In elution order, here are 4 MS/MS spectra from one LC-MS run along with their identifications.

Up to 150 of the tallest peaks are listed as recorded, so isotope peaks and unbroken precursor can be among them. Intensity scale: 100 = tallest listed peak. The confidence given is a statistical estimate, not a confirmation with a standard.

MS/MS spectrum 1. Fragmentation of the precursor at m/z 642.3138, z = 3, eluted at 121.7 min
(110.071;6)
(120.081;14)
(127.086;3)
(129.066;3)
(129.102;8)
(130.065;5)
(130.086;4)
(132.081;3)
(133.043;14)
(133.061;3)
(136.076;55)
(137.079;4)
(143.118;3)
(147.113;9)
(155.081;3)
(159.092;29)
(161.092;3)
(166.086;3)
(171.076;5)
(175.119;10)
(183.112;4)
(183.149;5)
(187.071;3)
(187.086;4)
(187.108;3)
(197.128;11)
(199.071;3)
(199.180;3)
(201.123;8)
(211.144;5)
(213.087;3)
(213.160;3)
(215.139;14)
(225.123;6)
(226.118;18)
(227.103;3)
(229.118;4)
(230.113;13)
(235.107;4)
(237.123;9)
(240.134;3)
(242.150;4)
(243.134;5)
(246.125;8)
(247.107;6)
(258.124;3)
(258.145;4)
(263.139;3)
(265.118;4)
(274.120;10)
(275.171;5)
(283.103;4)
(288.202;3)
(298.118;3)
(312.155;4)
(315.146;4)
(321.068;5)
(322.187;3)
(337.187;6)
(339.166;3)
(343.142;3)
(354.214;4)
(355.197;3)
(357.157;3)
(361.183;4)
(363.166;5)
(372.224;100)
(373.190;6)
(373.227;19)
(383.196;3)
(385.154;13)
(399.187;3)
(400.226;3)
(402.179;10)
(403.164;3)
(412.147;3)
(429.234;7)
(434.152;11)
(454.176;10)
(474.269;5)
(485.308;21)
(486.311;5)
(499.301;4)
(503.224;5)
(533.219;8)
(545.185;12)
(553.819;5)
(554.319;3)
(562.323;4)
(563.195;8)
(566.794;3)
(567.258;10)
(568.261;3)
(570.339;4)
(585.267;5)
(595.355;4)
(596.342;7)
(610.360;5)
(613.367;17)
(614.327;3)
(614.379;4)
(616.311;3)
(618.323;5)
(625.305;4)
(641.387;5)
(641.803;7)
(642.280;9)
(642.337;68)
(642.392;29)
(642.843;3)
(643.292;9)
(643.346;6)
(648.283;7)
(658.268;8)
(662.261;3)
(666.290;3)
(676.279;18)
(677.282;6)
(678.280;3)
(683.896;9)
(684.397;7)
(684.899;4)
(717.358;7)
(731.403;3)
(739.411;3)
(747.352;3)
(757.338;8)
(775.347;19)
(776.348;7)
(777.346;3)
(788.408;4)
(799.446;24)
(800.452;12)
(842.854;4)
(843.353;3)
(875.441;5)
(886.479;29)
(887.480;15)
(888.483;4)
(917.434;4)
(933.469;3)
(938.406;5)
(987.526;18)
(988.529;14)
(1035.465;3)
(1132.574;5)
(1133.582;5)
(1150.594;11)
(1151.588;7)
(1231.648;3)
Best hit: ELC[Carbamidomethyl]C[Carbamidomethyl]LVYTSWQIPQK [very strong, 99%]
Modifications: carbamidomethylation on C3 and carbamidomethylation on C4
Error: -1.4 ppm
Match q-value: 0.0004
Taxon: Homo sapiens
Precursor neutral mass: 1923.920 Da
Residues the ladder does not order: E1-L2
Assigned peaks: 129.102 y1-H2O, 130.086 y1-NH3, 133.043 imm. C(cam), 136.076 imm. Y, 137.079 imm. Y isotope, 147.113 y1, 159.092 imm. W, 183.149 int IP-CO, 211.144 int IP, 213.160 int LV, 215.139 a2, 225.123 b2-H2O, 226.118 int PQ, 237.123 int YT-CO, 242.150 int QI, 243.134 b2, 246.125 int LC[Carbamidomethyl]-CO, 247.107 int YT-H2O, 258.145 y2-NH3, 263.139 int VY, 265.118 int YT, 274.120 int LC[Carbamidomethyl], 275.171 y2, 315.146 int WQ, 321.068 int C[Carbamidomethyl]C[Carbamidomethyl], 354.214 y3-H2O, 355.197 y3-NH3, 372.224 y3, 373.190 int C[Carbamidomethyl]LV, 373.227 y3 isotope, 385.154 b3-H2O, 400.226 y6 2+, 402.179 int SWQ, 403.164 b3, 434.152 int LC[Carbamidomethyl]C[Carbamidomethyl], 485.308 y4, 486.311 y4 isotope, 503.224 int TSWQ, 533.219 int C[Carbamidomethyl]C[Carbamidomethyl]LV, 545.185 b4-H2O, 563.195 b4, 566.794 y9-H2O 2+, 596.342 y5-NH3, 613.367 y5, 648.283 a5, 658.268 b5-H2O, 676.279 b5, 677.282 b5 isotope, 678.280 b5 2nd isotope, 747.352 a6, 757.338 b6-H2O, 775.347 b6, 776.348 b6 isotope, 777.346 b6 2nd isotope, 799.446 y6, 800.452 y6 isotope, 886.479 y7, 887.480 y7 isotope, 888.483 y7 2nd isotope, 938.406 b7, 987.526 y8, 988.529 y8 isotope, 1132.574 y9-H2O, 1133.582 y9-H2O isotope, 1150.594 y9, 1151.588 y9 isotope, 1231.648 y10-H2O

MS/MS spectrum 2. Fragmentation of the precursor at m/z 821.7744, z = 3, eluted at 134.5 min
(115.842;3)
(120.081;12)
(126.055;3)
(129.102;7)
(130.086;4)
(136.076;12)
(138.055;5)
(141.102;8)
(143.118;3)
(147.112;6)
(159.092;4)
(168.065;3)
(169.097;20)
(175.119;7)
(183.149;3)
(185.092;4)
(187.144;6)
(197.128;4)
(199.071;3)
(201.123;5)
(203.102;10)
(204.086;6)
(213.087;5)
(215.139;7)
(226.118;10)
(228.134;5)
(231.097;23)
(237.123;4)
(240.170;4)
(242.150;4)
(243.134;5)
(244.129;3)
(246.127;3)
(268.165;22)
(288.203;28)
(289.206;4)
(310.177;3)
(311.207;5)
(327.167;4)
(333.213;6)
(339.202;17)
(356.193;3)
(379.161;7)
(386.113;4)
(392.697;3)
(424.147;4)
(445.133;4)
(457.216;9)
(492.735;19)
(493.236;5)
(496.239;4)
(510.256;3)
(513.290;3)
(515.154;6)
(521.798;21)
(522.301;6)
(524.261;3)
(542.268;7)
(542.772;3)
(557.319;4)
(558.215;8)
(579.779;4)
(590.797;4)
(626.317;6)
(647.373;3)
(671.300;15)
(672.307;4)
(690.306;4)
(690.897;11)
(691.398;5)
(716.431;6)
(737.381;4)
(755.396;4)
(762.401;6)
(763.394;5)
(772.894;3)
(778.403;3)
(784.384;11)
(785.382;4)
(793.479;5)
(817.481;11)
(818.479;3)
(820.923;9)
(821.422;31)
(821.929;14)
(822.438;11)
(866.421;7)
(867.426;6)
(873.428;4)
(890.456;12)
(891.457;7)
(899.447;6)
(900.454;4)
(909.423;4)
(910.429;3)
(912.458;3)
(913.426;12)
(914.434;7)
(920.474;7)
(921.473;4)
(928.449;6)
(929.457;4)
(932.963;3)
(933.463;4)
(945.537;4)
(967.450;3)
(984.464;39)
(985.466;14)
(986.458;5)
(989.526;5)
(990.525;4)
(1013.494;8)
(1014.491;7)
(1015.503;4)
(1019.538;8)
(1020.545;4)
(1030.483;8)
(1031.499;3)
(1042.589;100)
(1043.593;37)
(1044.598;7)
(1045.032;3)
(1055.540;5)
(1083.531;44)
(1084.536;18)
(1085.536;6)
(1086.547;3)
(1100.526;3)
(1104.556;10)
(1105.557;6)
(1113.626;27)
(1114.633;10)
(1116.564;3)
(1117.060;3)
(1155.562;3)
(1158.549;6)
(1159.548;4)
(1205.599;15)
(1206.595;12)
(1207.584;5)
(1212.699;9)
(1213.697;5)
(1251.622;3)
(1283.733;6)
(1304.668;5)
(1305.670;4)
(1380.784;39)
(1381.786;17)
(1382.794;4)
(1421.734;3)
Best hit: C[Carbamidomethyl]M[Oxidation]HLLLEAVPAVAPQTSILDLR [very strong, 99%]
Modifications: carbamidomethylation on C1 and oxidation on M2
Error: -0.5 ppm
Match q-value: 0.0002
Taxon: Homo sapiens
Precursor neutral mass: 2462.301 Da
Residues the ladder does not order: C1-H3, S17-D20
Assigned peaks: 141.102 int PA-CO, 169.097 int PA, 175.119 y1, 197.128 int VP, 201.123 int SI, 215.139 int LE-CO, 226.118 int PQ, 242.150 int AVA, 243.134 int LE, 268.165 int AVP, 288.203 y2, 289.206 y2 isotope, 327.167 int PQT, 339.202 int AVPA, 392.697 b6 2+, 445.133 b3, 457.216 b7 2+, 492.735 b8 2+, 493.236 b8 2+ isotope, 513.290 y9-NH3 2+, 521.798 y9 2+, 522.301 y9 2+ isotope, 542.268 b9 2+, 542.772 b9 2+ isotope, 557.319 y10 2+, 558.215 b4, 590.797 b10 2+, 626.317 b11 2+, 671.300 b5, 672.307 b5 isotope, 690.897 y13 2+, 691.398 y13 2+ isotope, 716.431 y6, 784.384 b6, 785.382 b6 isotope, 817.481 y7, 818.479 y7 isotope, 913.426 b7, 914.434 b7 isotope, 945.537 y8, 984.464 b8, 985.466 b8 isotope, 1019.538 b9-CH4SO, 1020.545 b9-CH4SO isotope, 1042.589 y9, 1043.593 y9 isotope, 1044.598 y9 2nd isotope, 1055.540 a9, 1083.531 b9, 1084.536 b9 isotope, 1085.536 b9 2nd isotope, 1086.547 b9 3rd isotope, 1113.626 y10, 1114.633 y10 isotope, 1212.699 y11, 1213.697 y11 isotope, 1251.622 b11, 1283.733 y12, 1380.784 y13, 1381.786 y13 isotope, 1382.794 y13 2nd isotope, 1421.734 b13

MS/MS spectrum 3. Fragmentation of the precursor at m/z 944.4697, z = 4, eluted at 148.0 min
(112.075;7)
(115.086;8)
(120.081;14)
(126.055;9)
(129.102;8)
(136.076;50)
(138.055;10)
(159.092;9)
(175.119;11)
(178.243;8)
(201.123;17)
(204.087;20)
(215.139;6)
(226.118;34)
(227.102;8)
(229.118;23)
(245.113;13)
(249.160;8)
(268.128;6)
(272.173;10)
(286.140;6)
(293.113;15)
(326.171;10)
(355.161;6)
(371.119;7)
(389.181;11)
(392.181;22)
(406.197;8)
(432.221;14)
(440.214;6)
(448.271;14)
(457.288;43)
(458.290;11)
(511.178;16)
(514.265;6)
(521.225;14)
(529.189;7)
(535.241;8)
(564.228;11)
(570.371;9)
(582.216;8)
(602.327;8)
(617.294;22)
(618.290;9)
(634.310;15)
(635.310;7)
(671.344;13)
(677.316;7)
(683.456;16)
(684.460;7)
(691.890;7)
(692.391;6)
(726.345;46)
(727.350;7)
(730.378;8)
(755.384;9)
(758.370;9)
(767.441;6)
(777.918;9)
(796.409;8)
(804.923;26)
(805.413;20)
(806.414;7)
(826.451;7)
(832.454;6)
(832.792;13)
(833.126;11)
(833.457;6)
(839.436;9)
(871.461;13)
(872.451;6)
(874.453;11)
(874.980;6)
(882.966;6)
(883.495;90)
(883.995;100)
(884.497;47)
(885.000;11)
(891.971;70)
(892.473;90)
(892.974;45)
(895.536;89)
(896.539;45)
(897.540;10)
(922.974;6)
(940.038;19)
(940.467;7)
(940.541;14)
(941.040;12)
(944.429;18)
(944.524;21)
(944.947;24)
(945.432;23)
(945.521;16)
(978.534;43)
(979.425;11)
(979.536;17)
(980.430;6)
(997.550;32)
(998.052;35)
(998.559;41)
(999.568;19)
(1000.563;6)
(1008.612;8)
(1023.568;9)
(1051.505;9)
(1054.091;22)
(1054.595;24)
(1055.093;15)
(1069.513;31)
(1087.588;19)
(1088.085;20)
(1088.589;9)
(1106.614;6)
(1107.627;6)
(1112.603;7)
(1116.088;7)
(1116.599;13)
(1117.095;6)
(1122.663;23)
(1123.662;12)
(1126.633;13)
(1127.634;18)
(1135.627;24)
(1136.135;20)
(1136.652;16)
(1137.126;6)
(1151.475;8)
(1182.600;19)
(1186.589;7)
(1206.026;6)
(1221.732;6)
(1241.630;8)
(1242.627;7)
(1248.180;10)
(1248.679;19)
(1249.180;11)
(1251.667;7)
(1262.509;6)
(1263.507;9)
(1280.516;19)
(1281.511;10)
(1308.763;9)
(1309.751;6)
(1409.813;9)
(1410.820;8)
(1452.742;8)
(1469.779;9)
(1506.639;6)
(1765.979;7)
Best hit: VEYELSEEGDEPQYLDLPSTATSVNIPDLLPGRK [very strong, 99%]
Modifications: none
Error: -0.7 ppm
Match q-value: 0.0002
Taxon: Homo sapiens
Precursor neutral mass: 3773.850 Da
Residues the ladder does not order: V1-E2, S6-E8, G9-D10, P12-Q13, P18-A21, P27-D28, P31-K34
Assigned peaks: 129.102 y1-H2O, 136.076 imm. Y, 201.123 a2, 229.118 b2, 268.128 int PST-H2O, 286.140 int PST, 326.171 int DLP, 355.161 int EPQ, 389.181 int PQY, 392.181 b3, 406.197 int YEL, 440.214 int NIPD, 448.271 y8 2+, 457.288 y4, 458.290 y4 isotope, 521.225 b4, 535.241 int EYEL, 570.371 y5, 617.294 int PQYLD, 634.310 b5, 635.310 b5 isotope, 683.456 y6, 684.460 y6 isotope, 730.378 int PQYLDL, 826.451 y16-NH3 2+, 832.454 y23 3+, 832.792 y23 3+ isotope, 833.126 y23 3+ 2nd isotope, 833.457 y23 3+ 3rd isotope, 874.980 y17-NH3 2+, 883.495 y17 2+, 883.995 y17 2+ isotope, 884.497 y17 2+ 2nd isotope, 885.000 y17 2+ 3rd isotope, 895.536 y8, 896.539 y8 isotope, 897.540 y8 2nd isotope, 940.038 y18 2+, 940.541 y18 2+ isotope, 941.040 y18 2+ 2nd isotope, 979.425 b8, 980.430 b8 isotope, 997.550 y19 2+, 998.052 y19 2+ isotope, 998.559 y19 2+ 2nd isotope, 1008.612 y9, 1054.091 y20 2+, 1054.595 y20 2+ isotope, 1055.093 y20 2+ 2nd isotope, 1122.663 y10, 1123.662 y10 isotope, 1135.627 y21 2+, 1136.135 y21 2+ isotope, 1151.475 b10, 1221.732 y11, 1248.180 y23 2+, 1248.679 y23 2+ isotope, 1249.180 y23 2+ 2nd isotope, 1262.509 b11-H2O, 1263.507 b11-H2O isotope, 1280.516 b11, 1281.511 b11 isotope, 1308.763 y12, 1409.813 y13, 1410.820 y13 isotope, 1765.979 y17

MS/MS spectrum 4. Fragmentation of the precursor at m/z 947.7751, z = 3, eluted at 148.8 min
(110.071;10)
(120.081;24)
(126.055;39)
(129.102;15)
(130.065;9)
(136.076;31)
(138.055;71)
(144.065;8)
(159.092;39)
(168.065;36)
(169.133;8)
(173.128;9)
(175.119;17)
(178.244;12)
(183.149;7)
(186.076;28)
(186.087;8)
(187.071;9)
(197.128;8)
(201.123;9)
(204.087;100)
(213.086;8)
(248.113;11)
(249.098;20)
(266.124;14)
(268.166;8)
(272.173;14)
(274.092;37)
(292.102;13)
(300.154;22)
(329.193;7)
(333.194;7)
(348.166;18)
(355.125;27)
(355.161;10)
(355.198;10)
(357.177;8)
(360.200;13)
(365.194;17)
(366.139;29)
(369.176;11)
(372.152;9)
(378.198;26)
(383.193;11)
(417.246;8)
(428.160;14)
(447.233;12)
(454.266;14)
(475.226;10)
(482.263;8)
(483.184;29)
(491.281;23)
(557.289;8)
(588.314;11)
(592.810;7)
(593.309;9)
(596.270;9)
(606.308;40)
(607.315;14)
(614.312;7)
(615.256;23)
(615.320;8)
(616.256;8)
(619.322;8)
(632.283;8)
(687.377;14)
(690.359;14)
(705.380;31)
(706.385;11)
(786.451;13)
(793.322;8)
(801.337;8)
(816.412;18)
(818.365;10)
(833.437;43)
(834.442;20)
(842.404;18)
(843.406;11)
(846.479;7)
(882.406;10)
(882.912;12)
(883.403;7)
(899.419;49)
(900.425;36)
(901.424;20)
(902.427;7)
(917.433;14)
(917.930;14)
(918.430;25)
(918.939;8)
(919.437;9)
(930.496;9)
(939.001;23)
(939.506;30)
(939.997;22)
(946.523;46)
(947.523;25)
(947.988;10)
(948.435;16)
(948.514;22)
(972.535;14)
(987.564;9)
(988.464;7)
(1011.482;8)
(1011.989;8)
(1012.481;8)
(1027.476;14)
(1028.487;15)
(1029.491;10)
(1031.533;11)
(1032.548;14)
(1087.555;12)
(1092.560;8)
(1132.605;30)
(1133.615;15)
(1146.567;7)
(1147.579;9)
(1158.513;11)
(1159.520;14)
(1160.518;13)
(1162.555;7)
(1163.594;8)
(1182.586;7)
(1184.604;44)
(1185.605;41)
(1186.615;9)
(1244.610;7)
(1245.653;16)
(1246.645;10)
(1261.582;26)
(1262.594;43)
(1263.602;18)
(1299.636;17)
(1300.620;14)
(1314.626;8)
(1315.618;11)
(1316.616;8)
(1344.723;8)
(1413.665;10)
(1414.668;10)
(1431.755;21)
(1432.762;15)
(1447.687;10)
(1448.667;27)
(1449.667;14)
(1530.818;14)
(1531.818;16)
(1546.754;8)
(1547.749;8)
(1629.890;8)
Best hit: QGNFNAWVAGSYGNDQWLQVDLGSSK [strong, 90%]
Modifications: none
Error: -4.2 ppm
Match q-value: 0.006
Taxon: Homo sapiens
Precursor neutral mass: 2840.303 Da
Residues the ladder does not order: Q1-G2, N3-A6, G10-Y12, G13-Q16, W17-L18, G23-K26
Assigned peaks: 120.081 imm. F, 129.102 y1-H2O, 136.076 imm. Y, 159.092 imm. W, 186.087 b2, 378.198 y4, 491.281 y5, 606.308 y6, 607.315 y6 isotope, 615.256 b6-NH3, 616.256 b6-NH3 isotope, 632.283 b6, 687.377 y7-H2O, 705.380 y7, 706.385 y7 isotope, 801.337 b7-NH3, 816.412 y8-NH3, 818.365 b7, 833.437 y8, 834.442 y8 isotope, 899.419 b8-H2O, 900.425 b8-H2O isotope, 901.424 b8-H2O 2nd isotope, 902.427 b8-H2O 3rd isotope, 917.433 b8, 918.430 y17-H2O 2+, 918.939 y17-H2O 2+ isotope, 919.437 y17-H2O 2+ 2nd isotope, 988.464 b9, 1027.476 b10-H2O, 1028.487 b10-H2O isotope, 1029.491 b10-H2O 2nd isotope, 1132.605 y10, 1133.615 y10 isotope, 1262.594 y23-H2O 2+, 1546.754 y14, 1547.749 y14 isotope

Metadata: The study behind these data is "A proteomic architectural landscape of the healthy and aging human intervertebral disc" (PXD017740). This one is from Homo sapiens. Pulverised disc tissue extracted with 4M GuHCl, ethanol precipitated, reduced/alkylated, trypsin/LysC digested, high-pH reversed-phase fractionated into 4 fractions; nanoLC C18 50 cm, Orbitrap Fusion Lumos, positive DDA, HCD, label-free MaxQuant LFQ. Conditions of this sample: material: intervertebral disc; extract: 4M guanidine hydrochloride extract, tryptic peptides; fraction: high pH reversed-phase fraction 2. The proteins underwent trypsin digestion. Instrument and fragmentation method: Orbitrap Fusion Lumos, HCD.